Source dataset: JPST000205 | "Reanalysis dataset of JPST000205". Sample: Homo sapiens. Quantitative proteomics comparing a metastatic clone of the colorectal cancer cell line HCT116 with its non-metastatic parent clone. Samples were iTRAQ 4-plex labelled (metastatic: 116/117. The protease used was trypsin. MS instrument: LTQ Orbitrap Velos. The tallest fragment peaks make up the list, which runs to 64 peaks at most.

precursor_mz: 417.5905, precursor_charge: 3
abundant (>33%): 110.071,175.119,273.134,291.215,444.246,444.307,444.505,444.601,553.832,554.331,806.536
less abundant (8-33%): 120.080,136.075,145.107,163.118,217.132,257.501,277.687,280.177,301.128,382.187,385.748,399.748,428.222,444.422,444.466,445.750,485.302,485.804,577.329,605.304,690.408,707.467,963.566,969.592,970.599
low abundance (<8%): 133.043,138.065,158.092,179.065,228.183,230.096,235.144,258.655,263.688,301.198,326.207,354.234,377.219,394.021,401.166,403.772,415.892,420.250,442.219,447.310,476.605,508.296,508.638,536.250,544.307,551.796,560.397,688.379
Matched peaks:
110.071: H immonium
175.119: y1+
806.536: y5+
485.804: y6++ isotope
485.302: y6++
707.467: y4+
136.075: Y immonium
970.599: y6+ isotope
969.592: y6+
120.080: F immonium
403.772: y5++
560.397: y3+
447.310: y2+
158.092: y1-NH3+
544.307: b3+
354.234: y4++
First choice: [iTRAQ4plex]-HYVFLK[iTRAQ4plex]R
Reliability: 99%
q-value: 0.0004
Protein match: Exportin-5 (XPO5, Q9HAV4)
Protein positions: 315-321
Observed mass: 1249.750 Da